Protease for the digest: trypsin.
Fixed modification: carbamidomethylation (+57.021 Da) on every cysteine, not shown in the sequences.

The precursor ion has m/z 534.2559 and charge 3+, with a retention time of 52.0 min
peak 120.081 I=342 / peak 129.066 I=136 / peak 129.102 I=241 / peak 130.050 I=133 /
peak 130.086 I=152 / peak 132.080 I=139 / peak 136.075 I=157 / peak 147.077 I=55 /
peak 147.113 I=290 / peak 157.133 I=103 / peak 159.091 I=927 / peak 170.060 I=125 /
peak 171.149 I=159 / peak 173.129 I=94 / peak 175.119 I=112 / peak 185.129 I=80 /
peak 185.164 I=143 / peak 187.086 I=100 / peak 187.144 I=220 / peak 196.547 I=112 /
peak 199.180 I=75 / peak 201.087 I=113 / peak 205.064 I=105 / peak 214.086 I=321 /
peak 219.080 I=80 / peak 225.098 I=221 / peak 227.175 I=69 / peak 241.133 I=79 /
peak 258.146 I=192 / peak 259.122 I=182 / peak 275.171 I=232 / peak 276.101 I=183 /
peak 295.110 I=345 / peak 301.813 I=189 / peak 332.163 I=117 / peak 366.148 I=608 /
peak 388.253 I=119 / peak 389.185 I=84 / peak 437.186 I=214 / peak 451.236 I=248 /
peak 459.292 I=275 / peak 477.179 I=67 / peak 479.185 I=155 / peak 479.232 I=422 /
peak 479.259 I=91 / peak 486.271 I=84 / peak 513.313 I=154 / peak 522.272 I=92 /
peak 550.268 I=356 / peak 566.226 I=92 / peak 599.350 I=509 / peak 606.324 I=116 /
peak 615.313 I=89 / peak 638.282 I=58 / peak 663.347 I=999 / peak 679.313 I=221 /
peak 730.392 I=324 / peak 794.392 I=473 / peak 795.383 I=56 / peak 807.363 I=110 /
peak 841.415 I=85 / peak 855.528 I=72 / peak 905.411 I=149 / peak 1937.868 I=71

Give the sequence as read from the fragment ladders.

The precursor appears at m/z 534.2559 with charge 3+; its neutral mass is 1599.746 Da.

y ladder, read from the C-terminal end, beginning with water plus a proton (19.018):
y1 147.113: +128.095 = K
y2 275.171: +128.058 = Q
y3 388.253: +113.082 = L/I
y4 459.292: +71.039 = A
y5 606.324: +147.032 = M(+15.99)
y6 663.347: +57.023 = G
y7 794.392: +131.045 = M
Going from the last y ion to the whole peptide (MH+): 806.36 = an open gap

The b ladder begins at 1.007 (a proton) and is read from the N-terminus:
b2 295.110: +294.103 = perhaps F + M(+15.99), or M + Y (order unknown)
b3 366.148: +71.038 = A
b4 479.232: +113.084 = L/I
b5 550.268: +71.036 = A
b6 679.313: +129.045 = E
b7 807.363: +128.050 = Q

Reading, N- to C-terminus: <gap 294.103>ALAEQMGM(ox)ALQK (unresolved stretches are given as masses). L = Leu or Ile.

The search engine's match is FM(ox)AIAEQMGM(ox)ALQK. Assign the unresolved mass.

294.103 Da is FM(ox), whose residues add up to 294.104.
Total: 1599.746 Da calculated, 1599.746 Da from the precursor.

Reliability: 0.99
Peak annotations:
  120.081 F immonium
  129.102 y(1)-H2O
  130.086 y(1)-NH3
  147.113 y(1)
  157.133 internal-AI-CO
  185.129 internal-AI
  201.087 internal-AE
  205.064 internal-GM(ox)
  219.080 internal-M(ox)A
  258.146 y(2)-NH3
  275.171 y(2)
  276.101 internal-GM(ox)A
  295.110 b(2)
  332.163 internal-M(ox)AI
  366.148 b(3)
  388.253 y(3)
  389.185 y(7)-NH3(2+)
  451.236 a(4)
  459.292 y(4)
  479.232 b(4)
  486.271 b(5)-CH4SO
  522.272 a(5)
  550.268 b(5)
  599.350 y(6)-CH4SO
  606.324 y(5)
  615.313 b(6)-CH4SO
  663.347 y(6)
  679.313 b(6)
  730.392 y(7)-CH4SO
  794.392 y(7)
  807.363 b(7)